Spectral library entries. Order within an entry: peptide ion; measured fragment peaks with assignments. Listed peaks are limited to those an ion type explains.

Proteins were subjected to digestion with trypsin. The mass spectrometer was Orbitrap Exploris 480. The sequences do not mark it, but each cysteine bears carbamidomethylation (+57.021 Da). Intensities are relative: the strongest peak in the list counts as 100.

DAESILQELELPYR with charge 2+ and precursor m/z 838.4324
-----
[136.08, 2] Y immonium
[159.08, 7] a2
[173.13, 2] internal SI-CO
[175.12, 5] y1
[187.07, 13] b2
[199.07, 5] internal ES-H2O
[201.09, 2] internal AE
[201.12, 3] internal SI
[217.08, 2] internal ES
[242.15, 2] internal LQ
[258.11, 1] internal QE
[288.12, 2] a3
[298.10, 2] b3-H2O
[316.11, 11] b3
[371.19, 2] internal LQE
[385.14, 30] b4-H2O
[403.15, 12] b4
[418.21, 6] y3-NH3
[435.23, 37] y3
[488.24, 3] a5
[498.22, 16] b5-H2O
[516.23, 5] b5
[531.29, 2] y4-NH3
[548.32, 26] y4
[611.30, 2] b6-H2O
[629.32, 3] b6
[659.35, 1] y5-H2O
[677.36, 17] y5
[790.45, 24] y6
[868.41, 1] b8-H2O
[886.41, 3] b8
[901.48, 3] y7-H2O
[919.49, 35] y7
[1029.54, 5] y8-H2O
[1030.52, 12] y8-NH3
[1047.55, 62] y8
[1142.62, 1] y9-H2O
[1143.61, 2] y9-NH3
[1160.63, 100] y9
[1256.69, 2] y10-NH3
[1273.72, 17] y10
[1343.73, 1] y11-NH3
[1360.75, 21] y11
-----
Match confidence: very strong

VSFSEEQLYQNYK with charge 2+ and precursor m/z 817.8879
-----
[120.08, 100] F immonium
[129.10, 6] y1-H2O
[130.09, 6] y1-NH3
[136.08, 7] Y immonium
[147.11, 12] y1
[159.11, 16] a2
[187.11, 23] b2
[207.11, 26] internal SF-CO
[217.08, 12] internal SE
[217.10, 6] internal SF-H2O
[235.11, 20] internal SF
[258.11, 6] internal EQ
[292.13, 7] internal YQ
[304.13, 10] internal SFS-H2O
[310.18, 15] y2
[316.17, 21] b3-H2O
[322.14, 6] internal SFS
[346.12, 7] internal SEE
[369.14, 6] internal EEQ-H2O
[387.15, 5] internal EEQ
[403.20, 4] b4-H2O
[405.21, 4] internal QLY
[406.17, 9] internal YQN
[407.19, 10] y3-NH3
[421.21, 4] b4
[424.22, 42] y3
[474.18, 9] internal SEEQ
[493.19, 4] internal FSEE
[532.24, 5] b5-H2O
[534.27, 11] y8-H2O(2+)
[535.25, 26] y4-NH3
[552.28, 40] y4
[698.32, 10] y5-NH3
[715.34, 99] y5
[807.35, 5] b7
[811.40, 5] y6-NH3
[828.42, 65] y6
[939.46, 31] y7-NH3
[956.48, 44] y7
[1067.52, 8] y8-H2O
[1068.50, 13] y8-NH3
[1085.53, 66] y8
[1196.56, 6] y9-H2O
[1197.55, 7] y9-NH3
[1214.57, 45] y9
[1283.59, 6] y10-H2O
[1284.58, 17] y10-NH3
[1301.60, 83] y10
[1448.68, 16] y11
[1535.70, 17] y12
-----
Match confidence: very strong

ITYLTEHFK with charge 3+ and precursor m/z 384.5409
-----
[110.07, 11] H immonium
[120.08, 2] F immonium
[129.10, 4] y1-H2O
[130.09, 3] y1-NH3
[136.08, 54] Y immonium
[147.11, 4] y1
[187.14, 19] a2
[197.13, 2] b2-H2O
[215.14, 8] b2
[237.12, 100] internal TY-CO
[247.11, 4] internal TY-H2O
[249.10, 2] internal EH-H2O
[257.14, 3] internal HF-CO
[265.12, 21] internal TY
[267.11, 6] internal EH
[276.17, 2] y2-H2O
[277.15, 4] y2-NH3
[285.13, 11] internal HF
[294.18, 12] y2
[331.17, 2] y5(2+)
[350.15, 3] internal TEH-H2O
[360.19, 2] b3-H2O
[368.16, 19] internal TEH
[378.20, 2] b3
[413.23, 2] y3-H2O
[414.18, 3] internal EHF
[431.24, 28] y3
[481.24, 11] internal LTEH
[515.22, 8] internal TEHF
[542.27, 5] y4-H2O
[560.28, 12] y4
[643.32, 3] y5-H2O
[644.31, 3] y5-NH3
[661.33, 73] y5
[756.40, 11] y6-H2O
[774.41, 96] y6
[919.47, 4] y7-H2O
[920.46, 1] y7-NH3
[937.48, 13] y7
-----
Match confidence: very strong

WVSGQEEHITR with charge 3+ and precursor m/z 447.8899
-----
[110.07, 28] H immonium
[145.06, 7] internal SG
[159.09, 44] W immonium
[175.12, 16] y1
[258.16, 39] a2
[273.12, 7] internal SGQ
[276.17, 20] y2
[389.25, 24] y3
[456.73, 5] y7(2+)
[519.75, 5] y9-H2O(2+)
[526.31, 58] y4
[637.34, 10] y5-H2O
[655.35, 39] y5
[766.38, 17] y6-H2O
[784.39, 59] y6
[895.43, 47] y7-NH3
[912.45, 11] y7
[952.45, 11] y8-NH3
[969.48, 59] y8
[1039.48, 21] y9-NH3
[1056.51, 100] y9
[1137.56, 6] y10-H2O
[1155.57, 14] y10
-----
Match confidence: very strong